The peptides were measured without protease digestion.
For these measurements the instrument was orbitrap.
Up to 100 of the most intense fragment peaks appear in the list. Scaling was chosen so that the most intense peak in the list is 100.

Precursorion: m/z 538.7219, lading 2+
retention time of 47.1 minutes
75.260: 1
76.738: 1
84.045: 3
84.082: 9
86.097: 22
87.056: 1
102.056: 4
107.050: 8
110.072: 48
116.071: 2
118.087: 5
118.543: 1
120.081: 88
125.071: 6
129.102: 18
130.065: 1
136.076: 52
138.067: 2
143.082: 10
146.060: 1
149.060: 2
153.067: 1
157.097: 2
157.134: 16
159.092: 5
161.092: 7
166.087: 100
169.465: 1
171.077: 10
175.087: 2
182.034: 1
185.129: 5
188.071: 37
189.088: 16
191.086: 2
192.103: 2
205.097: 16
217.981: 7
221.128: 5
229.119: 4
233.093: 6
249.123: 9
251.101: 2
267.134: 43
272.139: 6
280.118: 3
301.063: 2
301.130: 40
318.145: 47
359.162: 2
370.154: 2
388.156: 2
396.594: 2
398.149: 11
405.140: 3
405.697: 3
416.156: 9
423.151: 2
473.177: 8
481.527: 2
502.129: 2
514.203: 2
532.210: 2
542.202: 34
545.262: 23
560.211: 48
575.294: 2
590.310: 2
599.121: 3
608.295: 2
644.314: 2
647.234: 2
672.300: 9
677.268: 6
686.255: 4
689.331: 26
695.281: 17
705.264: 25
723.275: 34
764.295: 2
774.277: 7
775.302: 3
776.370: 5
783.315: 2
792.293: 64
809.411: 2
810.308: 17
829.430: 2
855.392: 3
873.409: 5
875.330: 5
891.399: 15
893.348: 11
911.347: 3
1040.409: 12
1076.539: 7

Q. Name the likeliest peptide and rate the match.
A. HYDGSYSTF, probability 99%

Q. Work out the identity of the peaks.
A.
166.09  y1
120.08  immonium F
792.29  b7-H2O
136.08  immonium Y
110.07  immonium H
560.21  b5
267.13  y2
301.13  b2
723.28  b6
542.20  b5-H2O
705.26  b6-H2O
810.31  b7
695.28  a6
189.09  internal-ST
893.35  b8-H2O
398.15  b3-H2O
171.08  internal-ST-H2O
416.16  b3
249.12  y2-H2O
473.18  b4
161.09  internal-ST-CO
233.09  internal-SY-H2O
911.35  b8
423.15  internal-YDGS
251.10  internal-SY

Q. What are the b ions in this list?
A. b2, b3, b4, b5, b6, b7 and b8.

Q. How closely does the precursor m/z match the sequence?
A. Since the calculated m/z is 538.7196, the error works out to +4.2 ppm.